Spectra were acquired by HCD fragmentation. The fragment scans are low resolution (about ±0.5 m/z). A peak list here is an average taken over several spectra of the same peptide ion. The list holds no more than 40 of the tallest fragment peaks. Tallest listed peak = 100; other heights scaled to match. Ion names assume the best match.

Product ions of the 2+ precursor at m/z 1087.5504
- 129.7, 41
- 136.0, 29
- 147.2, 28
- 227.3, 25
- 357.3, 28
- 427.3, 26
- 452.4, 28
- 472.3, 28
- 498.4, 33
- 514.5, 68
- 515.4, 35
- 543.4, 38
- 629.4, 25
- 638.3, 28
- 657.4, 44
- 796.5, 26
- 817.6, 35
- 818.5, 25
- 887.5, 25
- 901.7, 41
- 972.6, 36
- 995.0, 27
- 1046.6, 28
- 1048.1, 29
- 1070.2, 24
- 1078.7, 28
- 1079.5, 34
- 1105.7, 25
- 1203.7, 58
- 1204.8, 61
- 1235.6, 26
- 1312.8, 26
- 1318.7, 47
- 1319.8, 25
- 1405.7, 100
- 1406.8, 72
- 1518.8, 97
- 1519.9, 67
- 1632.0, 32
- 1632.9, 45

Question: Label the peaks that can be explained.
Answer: y1 +K = 147.2 | y4 +NRP = 514.5 | y5 +D = 629.4 | y7 +TS = 817.6 | y11 = 1203.7 | y12 +D = 1318.7 | y13 +S = 1405.7 | y14 +L = 1518.8 | y15 +I = 1632.0 | y17²⁺ +GL = 901.7 | y19²⁺ +SV = 995.0 | b6 = 543.4 | parent-H2O²⁺ = 1078.7 | parent-NH3²⁺ = 1079.5 | y12+i = 1319.8 | y13+i = 1406.8 | y14+i = 1519.9

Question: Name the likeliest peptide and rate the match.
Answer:
#1 ADSVGLILSDGSEITSDNRPK | 99%

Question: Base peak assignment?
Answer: Peak at m/z 1405.7, assigned y13: the last 13 residues (SDGSEITSDNRPK), charge 1+.